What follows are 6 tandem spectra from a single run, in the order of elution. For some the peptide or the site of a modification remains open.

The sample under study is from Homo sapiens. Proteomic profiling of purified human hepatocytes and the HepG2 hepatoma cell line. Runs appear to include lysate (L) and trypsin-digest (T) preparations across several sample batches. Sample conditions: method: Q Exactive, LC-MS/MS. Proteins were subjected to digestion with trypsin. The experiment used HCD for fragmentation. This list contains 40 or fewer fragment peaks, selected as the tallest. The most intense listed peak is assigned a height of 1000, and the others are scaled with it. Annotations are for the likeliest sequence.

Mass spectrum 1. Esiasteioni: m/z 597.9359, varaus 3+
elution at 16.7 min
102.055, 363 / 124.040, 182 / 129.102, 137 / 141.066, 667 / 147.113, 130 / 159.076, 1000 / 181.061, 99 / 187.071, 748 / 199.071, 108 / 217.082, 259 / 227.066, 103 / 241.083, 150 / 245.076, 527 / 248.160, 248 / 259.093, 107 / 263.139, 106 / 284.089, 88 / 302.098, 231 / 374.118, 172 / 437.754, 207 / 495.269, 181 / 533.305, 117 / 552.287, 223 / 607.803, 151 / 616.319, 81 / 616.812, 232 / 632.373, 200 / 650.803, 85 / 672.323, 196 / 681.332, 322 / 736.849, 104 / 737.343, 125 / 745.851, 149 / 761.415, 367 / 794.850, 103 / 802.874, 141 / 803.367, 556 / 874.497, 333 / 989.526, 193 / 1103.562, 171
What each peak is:
102.055: Imm-E
129.102: y1-H2O
147.113: y1
159.076: a2
187.071: b2
217.082: internal ED-CO
227.066: internal ED-H2O
241.083: internal EE-H2O
245.076: internal ED
248.160: y2
259.093: internal EE
284.089: b3-H2O
302.098: b3
374.118: internal EDE
437.754: y7²⁺
495.269: y8²⁺
533.305: y4
552.287: y9²⁺
607.803: y10-H2O²⁺
616.812: y10²⁺
632.373: y5
672.323: y11-H2O²⁺
681.332: y11²⁺
736.849: y12-H2O²⁺
737.343: y12-NH3²⁺
745.851: y12²⁺
761.415: y6
794.850: y13-NH3²⁺
803.367: y13²⁺
874.497: y7
989.526: y8
1103.562: y9
Likeliest peptide: GEDEEENN[Deamidated]LEVRETK (prob. 0.98)
Mods: deamidation on N8
Elemental formula: C71H114N20O34
Protein: Dolichyl-diphosphooligosaccharide--protein glycosyltransferase subunit 1 (RPN1, P04843)
Order not fixed by the main ion series: G1-E2, R12-E13

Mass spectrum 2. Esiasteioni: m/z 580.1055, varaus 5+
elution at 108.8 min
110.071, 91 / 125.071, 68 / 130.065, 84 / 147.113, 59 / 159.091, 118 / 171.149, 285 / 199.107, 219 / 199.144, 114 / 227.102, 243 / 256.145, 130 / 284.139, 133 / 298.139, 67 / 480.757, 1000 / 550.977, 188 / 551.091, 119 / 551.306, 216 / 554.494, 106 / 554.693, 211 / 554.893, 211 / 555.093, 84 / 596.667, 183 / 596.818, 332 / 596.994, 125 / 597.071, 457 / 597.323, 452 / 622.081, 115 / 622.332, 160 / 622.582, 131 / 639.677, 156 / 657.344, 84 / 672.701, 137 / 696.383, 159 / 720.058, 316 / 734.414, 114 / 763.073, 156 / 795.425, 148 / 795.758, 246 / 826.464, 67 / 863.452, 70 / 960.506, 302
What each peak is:
110.071: Imm-H
159.091: Imm-W
298.139: internal PEA
550.977: y13³⁺
554.494: y23⁵⁺
554.693: y23⁵⁺ isotope
554.893: y23⁵⁺ 2nd isotope
555.093: y23⁵⁺ 3rd isotope
596.667: y14³⁺
639.677: y15³⁺
672.701: y16³⁺
696.383: y17³⁺
720.058: y18³⁺
763.073: y19³⁺
795.425: y20³⁺
795.758: y20³⁺ isotope
Likeliest peptide: AGPWTPEAAVEHPEAVRQLHREFLR (prob. 0.90)
Mods: none
Elemental formula: C130H198N40O36
Protein: Betaine--homocysteine S-methyltransferase 1 (BHMT, Q93088)
Order not fixed by the main ion series: A1-G2, P3-T5, P13-R25

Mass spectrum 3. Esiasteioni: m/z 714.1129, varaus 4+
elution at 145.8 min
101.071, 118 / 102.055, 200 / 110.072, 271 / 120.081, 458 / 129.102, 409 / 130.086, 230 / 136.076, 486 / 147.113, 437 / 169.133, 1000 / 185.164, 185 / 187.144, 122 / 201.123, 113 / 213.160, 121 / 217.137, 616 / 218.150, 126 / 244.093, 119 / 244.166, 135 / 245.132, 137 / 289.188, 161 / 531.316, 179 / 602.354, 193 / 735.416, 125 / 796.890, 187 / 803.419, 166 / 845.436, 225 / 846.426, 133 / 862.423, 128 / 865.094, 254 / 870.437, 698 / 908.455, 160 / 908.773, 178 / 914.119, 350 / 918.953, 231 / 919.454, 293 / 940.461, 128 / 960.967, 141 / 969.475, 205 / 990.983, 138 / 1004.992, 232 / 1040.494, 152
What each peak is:
101.071: Imm-Q
102.055: Imm-E
120.081: Imm-F
129.102: y1-H2O
130.086: y1-NH3
147.113: y1
201.123: y2-NH3
217.137: a2
218.150: y2
244.093: internal NE
245.132: b2
289.188: y3
531.316: y5
602.354: y6
845.436: y8
870.437: y24³⁺
914.119: y25³⁺
918.953: b16²⁺
919.454: b16²⁺ isotope
960.967: b17-NH3²⁺
969.475: b17²⁺
1004.992: b18²⁺
Likeliest peptide: LMSDN[Deamidated]GVRVQRFFVADTANEALEAAK (prob. 0.80); alternatively LMSDNGVRVQ[Deamidated]RFFVADTANEALEAAK (prob. 0.05)
The site of the modification is ambiguous.
Protein: Succinate--CoA ligase [GDP-forming] subunit beta, mitochondrial (SUCLG2, Q96I99)

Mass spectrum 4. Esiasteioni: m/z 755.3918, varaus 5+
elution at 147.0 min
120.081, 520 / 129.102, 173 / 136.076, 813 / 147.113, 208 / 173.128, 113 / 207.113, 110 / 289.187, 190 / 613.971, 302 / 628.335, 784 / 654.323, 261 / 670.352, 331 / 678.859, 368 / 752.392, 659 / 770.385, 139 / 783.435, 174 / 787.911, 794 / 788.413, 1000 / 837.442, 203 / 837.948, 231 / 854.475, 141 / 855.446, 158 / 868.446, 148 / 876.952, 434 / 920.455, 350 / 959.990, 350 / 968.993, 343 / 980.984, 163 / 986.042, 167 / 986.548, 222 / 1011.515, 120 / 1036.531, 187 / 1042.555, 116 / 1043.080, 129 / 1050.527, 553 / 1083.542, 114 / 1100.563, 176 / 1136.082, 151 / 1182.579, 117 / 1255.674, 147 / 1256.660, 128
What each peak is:
120.081: Imm-F
129.102: y1-H2O
136.076: Imm-Y
147.113: y1
289.187: y3
628.335: y12²⁺
670.352: b6
678.859: y13²⁺
752.392: y14²⁺
783.435: b7
787.911: y15²⁺
788.413: y15²⁺ isotope
837.442: y16²⁺
837.948: y16²⁺ isotope
854.475: b8
868.446: b16-NH3²⁺
876.952: b16²⁺
959.990: b18-H2O²⁺
968.993: b18²⁺
1050.527: b19²⁺
1083.542: b10
1255.674: y12
Likeliest peptide: N[Deamidated]GRVEIIANDQGNRITPSYVAFTPEGERLIGDAAK (prob. 0.90)
Mods: deamidation on N1
Elemental formula: C163H262N48O55
Protein: Endoplasmic reticulum chaperone BiP (HSPA5, P11021)
Order not fixed by the main ion series: N1-I6, N9-D10, Q11-T16, P17-S18, P24-D32

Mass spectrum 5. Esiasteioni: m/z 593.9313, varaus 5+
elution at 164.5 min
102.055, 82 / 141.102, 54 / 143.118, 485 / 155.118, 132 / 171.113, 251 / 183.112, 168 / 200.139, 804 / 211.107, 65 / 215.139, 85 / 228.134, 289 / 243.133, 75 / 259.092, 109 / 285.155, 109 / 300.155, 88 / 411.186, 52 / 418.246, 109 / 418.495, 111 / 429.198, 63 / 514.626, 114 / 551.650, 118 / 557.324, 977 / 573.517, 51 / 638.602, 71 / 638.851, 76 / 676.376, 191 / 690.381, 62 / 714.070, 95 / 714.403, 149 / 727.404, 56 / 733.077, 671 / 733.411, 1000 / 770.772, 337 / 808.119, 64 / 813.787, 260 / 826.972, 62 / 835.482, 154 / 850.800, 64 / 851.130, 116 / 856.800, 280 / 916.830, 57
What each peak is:
102.055: Imm-E
143.118: internal LG-CO
171.113: internal LG
200.139: a2
211.107: b2-NH3
215.139: internal LE-CO
228.134: b2
243.133: internal LE
259.092: internal EE
285.155: b3
300.155: internal GLE
429.198: internal GLEE
557.324: y14³⁺
676.376: y17³⁺
714.070: y18³⁺
714.403: y18³⁺ isotope
733.077: y19³⁺
733.411: y19³⁺ isotope
770.772: y20³⁺
813.787: y21³⁺
826.972: y14-NH3²⁺
835.482: y14²⁺
856.800: y22³⁺
Likeliest peptide: NLGLEELGIELDPRGRIPVNTRFQTK (prob. 0.90)
Mods: none
Elemental formula: C130H217N39O40
Protein: Dihydrolipoyl dehydrogenase, mitochondrial (DLD, P09622)
Order not fixed by the main ion series: N1-L2, E10-D12, P13-K26

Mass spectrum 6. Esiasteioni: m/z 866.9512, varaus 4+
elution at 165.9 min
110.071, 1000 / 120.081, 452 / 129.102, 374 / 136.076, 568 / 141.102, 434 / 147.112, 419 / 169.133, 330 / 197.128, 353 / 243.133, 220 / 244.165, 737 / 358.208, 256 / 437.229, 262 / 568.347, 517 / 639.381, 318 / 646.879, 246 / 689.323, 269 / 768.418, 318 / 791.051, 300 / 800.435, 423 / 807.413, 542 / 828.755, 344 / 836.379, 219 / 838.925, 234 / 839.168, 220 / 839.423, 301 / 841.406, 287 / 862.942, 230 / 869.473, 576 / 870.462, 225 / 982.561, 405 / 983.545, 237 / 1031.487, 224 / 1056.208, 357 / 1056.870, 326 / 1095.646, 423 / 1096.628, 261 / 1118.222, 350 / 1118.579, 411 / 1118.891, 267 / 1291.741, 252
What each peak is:
110.071: Imm-H
120.081: Imm-F
129.102: y1-H2O
136.076: Imm-Y
147.112: y1
243.133: internal EL
244.165: y2
358.208: y3
437.229: b3
568.347: y5
639.381: y6
768.418: y7
869.473: y8
982.561: y9
1095.646: y10
Likeliest peptide: IWHHTFYNELRVAPEEHPILLTEAPLNPK (prob. 0.90)
Mods: none
Elemental formula: C162H242N42O43
Order not fixed by the main ion series: I1-H3, H4-I19, P25-L26